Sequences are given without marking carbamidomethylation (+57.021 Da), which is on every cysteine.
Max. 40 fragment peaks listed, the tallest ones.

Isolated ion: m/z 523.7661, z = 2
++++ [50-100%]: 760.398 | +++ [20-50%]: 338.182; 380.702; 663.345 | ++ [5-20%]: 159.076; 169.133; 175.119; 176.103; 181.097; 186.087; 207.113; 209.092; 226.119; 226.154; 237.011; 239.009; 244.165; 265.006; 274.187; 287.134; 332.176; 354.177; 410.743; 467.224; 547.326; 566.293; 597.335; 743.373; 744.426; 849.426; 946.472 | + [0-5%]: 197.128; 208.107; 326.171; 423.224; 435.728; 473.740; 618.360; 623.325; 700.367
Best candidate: TGQPPVEYR [very strong]
Modified residues: none | Chemical formula: C46H71N13O15 | Calculated monoisotopic mass: 1045.5193 Da | Matched intensity: 67% | Bond coverage: 7 of 8 | Protein match: N-acetyl-L-2,4-diaminobutyric acid deacetylase (doeB, Q5LUB5) | Residues whose order the peaks leave open: T1-G2
Peak assignments:
* 159.076 = b2
* 169.133 = int PV-CO
* 175.119 = y1
* 186.087 = int GQ
* 197.128 = int PV
* 226.119 = int QP
* 287.134 = b3
* 326.171 = int PVE
* 332.176 = y5^2+
* 338.182 = y2
* 380.702 = y6^2+
* 423.224 = int PPVE
* 435.728 = y7-H2O^2+
* 467.224 = y3
* 566.293 = y4
* 663.345 = y5
* 743.373 = y6-NH3
* 760.398 = y6

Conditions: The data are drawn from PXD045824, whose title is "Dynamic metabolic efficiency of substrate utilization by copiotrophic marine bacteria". Species in the dataset: Alteromonas macleodii and Ruegeria pomeroyi DSS-3. The sample: strain: DSS-3; material: cells; medium: acetate. Protein cleavage by trypsin. The peptides were measured on Orbitrap Fusion.